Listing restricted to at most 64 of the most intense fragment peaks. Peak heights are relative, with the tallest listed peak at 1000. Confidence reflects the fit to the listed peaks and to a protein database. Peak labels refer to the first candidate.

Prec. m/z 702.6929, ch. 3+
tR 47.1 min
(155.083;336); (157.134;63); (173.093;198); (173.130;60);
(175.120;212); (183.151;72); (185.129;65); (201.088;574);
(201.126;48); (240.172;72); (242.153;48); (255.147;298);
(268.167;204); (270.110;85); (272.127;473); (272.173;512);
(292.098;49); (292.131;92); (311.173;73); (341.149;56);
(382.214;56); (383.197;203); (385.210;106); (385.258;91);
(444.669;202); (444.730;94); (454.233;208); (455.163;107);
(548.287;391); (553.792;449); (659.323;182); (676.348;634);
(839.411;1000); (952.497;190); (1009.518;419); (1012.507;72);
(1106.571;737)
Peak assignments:
ion	m/z
PG internal	155.083
AL-CO internal	157.134
a2	173.093
SI-CO internal	173.130
y1	175.120
AL internal	185.129
b2	201.088
SI internal	201.126
LQ internal	242.153
y2-NH3	255.147
PGL internal	268.167
DPG internal	270.110
b3	272.127
y2	272.173
QM[+31.9898] internal	292.098
YQ internal	292.131
DPGL internal	383.197
b4	385.210
y3	385.258
YQM[+31.9898] internal	455.163
y4	548.287
y9(2+)	553.792
y5-NH3	659.323
y5	676.348
y6	839.411
y7	952.497
y8	1009.518
y9	1106.571
Putative peptide: AEALQSIATDPGLYQM[+31.9898]LPR
Estimated confidence: good, 90%
Explained intensity: 90%
Cleavages seen: 12 of 18
Organism: Homo sapiens
Measured neutral mass: 2105.057 Da
Residues whose order the peaks leave open: A1-E2, Q5-D10

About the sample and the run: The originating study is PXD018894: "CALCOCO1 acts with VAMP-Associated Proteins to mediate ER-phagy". The sample material stems from Homo sapiens. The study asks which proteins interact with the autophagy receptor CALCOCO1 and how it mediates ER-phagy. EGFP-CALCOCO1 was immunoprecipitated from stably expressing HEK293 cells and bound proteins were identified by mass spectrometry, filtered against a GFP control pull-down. Sample details: strain: Flp-In T-REx HEK293; material: cell lysate; genotype: stable expression of EGFP-CALCOCO1; treatment: bait: EGFP-CALCOCO1; extract: GFP immunoprecipitate. Protease: trypsin. How were the spectra acquired? On Q Exactive, using HCD.